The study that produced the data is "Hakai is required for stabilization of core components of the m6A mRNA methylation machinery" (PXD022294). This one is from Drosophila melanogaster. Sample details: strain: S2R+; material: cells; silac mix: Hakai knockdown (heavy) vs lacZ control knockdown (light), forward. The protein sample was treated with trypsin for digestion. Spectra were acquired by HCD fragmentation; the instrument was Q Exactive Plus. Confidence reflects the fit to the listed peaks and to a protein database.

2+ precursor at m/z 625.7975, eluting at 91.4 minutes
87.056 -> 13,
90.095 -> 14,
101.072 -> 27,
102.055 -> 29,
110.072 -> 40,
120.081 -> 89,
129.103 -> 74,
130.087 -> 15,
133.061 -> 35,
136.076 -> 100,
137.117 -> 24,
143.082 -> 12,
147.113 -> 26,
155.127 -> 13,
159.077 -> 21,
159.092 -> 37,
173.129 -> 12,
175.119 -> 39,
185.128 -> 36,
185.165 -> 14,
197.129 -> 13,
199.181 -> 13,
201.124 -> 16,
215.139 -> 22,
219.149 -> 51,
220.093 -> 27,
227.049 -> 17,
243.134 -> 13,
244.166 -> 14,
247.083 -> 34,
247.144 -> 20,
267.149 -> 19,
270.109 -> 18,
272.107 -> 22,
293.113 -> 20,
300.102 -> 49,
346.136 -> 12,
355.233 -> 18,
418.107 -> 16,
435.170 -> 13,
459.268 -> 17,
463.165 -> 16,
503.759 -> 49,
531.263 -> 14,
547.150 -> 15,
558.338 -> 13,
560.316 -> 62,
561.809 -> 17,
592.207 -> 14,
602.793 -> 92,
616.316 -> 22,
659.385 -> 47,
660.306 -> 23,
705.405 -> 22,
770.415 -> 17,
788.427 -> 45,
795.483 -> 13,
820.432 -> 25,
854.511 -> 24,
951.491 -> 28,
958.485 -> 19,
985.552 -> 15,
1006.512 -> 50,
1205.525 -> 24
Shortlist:
#1 C(nem)AYEVTNAVR, 99%
PTMs: N-ethylmaleimide on C1
Elemental formula: C53H83N15O18S
Calculated monoisotopic mass: 1249.5761 Da
Precursor mass error: +3.5 ppm
Bonds covered: 6 of 9
Protein match: Protein ROP (Rop, Q07327)
Neutral mass: 1249.580 Da
Labelled peaks:
175.12  y(1)+ +R
459.27  y(4)+ +NAV
560.32  y(5)+ +T
659.39  y(6)+ +V
788.43  y(7)+ +E
951.49  y(8)+ +Y
300.10  b(2)+ +C(nem)A
463.17  b(3)+ +Y
592.21  b(4)+ +E
770.42  y(7)-H2O+
272.11  a(2)+
435.17  a(3)+
87.06  Imm-N
102.06  Imm-E
136.08  Imm-Y